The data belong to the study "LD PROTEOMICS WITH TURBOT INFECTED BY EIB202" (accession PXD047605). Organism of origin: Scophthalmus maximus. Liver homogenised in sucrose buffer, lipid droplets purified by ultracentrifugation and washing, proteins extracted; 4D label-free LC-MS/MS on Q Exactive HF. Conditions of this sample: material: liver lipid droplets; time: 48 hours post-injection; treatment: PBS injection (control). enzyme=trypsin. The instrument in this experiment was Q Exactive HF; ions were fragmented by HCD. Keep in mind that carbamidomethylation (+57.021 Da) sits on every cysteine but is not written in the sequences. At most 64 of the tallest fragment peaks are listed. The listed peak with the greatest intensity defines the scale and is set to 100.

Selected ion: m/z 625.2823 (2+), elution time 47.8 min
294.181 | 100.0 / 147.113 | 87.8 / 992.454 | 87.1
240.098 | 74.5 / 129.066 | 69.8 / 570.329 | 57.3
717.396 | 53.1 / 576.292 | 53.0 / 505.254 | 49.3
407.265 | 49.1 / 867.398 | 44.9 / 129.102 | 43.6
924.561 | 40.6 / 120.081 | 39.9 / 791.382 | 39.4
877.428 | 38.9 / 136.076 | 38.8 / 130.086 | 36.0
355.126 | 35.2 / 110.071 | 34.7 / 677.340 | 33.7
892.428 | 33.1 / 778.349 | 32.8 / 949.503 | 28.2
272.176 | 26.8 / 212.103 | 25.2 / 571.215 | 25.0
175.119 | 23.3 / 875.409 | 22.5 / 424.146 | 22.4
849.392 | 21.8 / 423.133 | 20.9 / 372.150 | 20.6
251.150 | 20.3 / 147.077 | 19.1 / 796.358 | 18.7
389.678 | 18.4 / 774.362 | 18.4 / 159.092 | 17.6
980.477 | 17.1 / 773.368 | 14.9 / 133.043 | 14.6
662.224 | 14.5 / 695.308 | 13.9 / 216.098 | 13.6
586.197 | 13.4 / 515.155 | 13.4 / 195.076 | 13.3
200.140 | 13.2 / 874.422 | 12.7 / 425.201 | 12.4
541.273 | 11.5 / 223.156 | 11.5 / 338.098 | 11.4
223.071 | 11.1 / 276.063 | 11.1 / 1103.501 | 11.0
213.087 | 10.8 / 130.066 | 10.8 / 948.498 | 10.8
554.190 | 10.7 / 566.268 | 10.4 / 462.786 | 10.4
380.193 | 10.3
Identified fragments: y(1) +K (147.113), y(2) +F (294.181), y(3) +L (407.265), y(4) +Y (570.329), y(5) +F (717.396), y(6) +C (877.428), y(7) +D (992.454), y(1)-H2O (129.102), y(1)-NH3 (130.086), b(2)-H2O (240.098), b(3)-H2O (355.126), b(4)-H2O (515.155), b(5)-H2O (662.224), int DC (276.063), int DCF (423.133), int DCFY (586.197), F immonium (120.081), C(cam) immonium (133.043), Y immonium (136.076)
Putative peptide: EQDCFYLFK [secure]
Matched intensity: 45% | Backbone bonds with an ion: 7 of 8 | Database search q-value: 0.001 | Order taken from the database: E1-Q2
Another precursor seems to contribute: HLEWETALTNTAGCLR, charge 3, m/z 624.64; its peaks: y(1) (175.119), b(2) (251.150), b(3) (380.193), y(4) (505.254), b(4) (566.268), y(5) (576.292), y(6) (677.340), y(7) (791.382), b(6) (796.358), b(7) (867.398), y(8) (892.428), b(8) (980.477)